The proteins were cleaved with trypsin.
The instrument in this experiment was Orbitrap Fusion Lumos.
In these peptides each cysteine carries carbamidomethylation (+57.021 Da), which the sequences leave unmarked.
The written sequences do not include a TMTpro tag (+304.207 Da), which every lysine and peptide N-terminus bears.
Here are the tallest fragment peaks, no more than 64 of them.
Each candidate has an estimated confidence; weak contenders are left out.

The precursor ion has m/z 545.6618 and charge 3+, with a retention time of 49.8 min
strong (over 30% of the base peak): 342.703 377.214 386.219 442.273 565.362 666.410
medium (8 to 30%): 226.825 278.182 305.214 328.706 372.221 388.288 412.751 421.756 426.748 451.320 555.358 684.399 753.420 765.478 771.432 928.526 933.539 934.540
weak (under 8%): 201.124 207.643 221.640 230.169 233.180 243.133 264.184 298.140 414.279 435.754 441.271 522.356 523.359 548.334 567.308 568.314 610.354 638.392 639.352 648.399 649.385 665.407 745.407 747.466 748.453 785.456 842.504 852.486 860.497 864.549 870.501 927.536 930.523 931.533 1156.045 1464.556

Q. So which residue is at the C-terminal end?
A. K (lysine).

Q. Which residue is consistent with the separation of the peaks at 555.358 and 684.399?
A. Measured gap 129.041 versus residue mass 129.043: a match to glutamate (E).

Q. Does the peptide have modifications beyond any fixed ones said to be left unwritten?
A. Modifications to report: none.

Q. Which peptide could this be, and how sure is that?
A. HLESVVTNK (99%)

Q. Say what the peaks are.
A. 201.124 (int(VT)) | 221.640 (b(1)++) | 243.133 (int(LE)) | 278.182 (b(2)++) | 305.214 (tag ion) | 342.703 (b(3)++) | 377.214 (b(4)-H2O++) | 386.219 (b(4)++) | 414.279 (a(1)) | 426.748 (b(5)-H2O++) | 435.754 (b(5)++) | 442.273 (b(1)) | 451.320 (y(1)) | 548.334 (y(2)-NH3) | 555.358 (b(2)) | 565.362 (y(2)) | 648.399 (y(3)-H2O) | 649.385 (y(3)-NH3) | 666.410 (y(3)) | 684.399 (b(3)) | 747.466 (y(4)-H2O) | 748.453 (y(4)-NH3) | 753.420 (b(4)-H2O) | 765.478 (y(4)) | 771.432 (b(4)) | 842.504 (a(5)) | 852.486 (b(5)-H2O) | 864.549 (y(5)) | 870.501 (b(5))

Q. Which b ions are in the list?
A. b1, b2, b3, b4 and b5.

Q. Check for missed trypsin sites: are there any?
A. No missed cleavages.